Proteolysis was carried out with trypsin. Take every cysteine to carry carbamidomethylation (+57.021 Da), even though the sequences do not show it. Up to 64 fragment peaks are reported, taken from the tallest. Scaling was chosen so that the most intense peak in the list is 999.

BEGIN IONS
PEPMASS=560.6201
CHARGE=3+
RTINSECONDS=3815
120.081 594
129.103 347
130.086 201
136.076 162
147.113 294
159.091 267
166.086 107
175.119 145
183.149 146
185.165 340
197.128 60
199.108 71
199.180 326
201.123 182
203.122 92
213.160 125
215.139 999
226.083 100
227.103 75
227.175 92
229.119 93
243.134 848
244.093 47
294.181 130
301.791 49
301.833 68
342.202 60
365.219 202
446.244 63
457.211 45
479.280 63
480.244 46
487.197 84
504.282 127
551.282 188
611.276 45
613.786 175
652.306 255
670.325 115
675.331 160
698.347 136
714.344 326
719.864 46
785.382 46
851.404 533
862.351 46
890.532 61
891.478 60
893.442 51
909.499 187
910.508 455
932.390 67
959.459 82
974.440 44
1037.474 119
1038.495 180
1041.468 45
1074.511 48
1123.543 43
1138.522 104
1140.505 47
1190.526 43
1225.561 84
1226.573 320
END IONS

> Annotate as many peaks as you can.
y_1 (147.113); y_2 (294.181); y_3 (365.219); y_4 (480.244); y_5 (551.282); y_6 (714.344); y_7 (851.404); y_8 (1037.474); y_9 (1138.522); y_10 (1225.561); b_2 (243.134); b_3 (342.202); y_1-H2O (129.103); y_1-NH3 (130.086); a_2 (215.139); int VL-CO (185.165); int LS (201.123); int VL (213.160); int EV (229.119); int HYAD (487.197); immonium F (120.081); immonium Y (136.076); immonium W (159.091)

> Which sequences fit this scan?
LEVLSTWHYADAFK - very high, 99%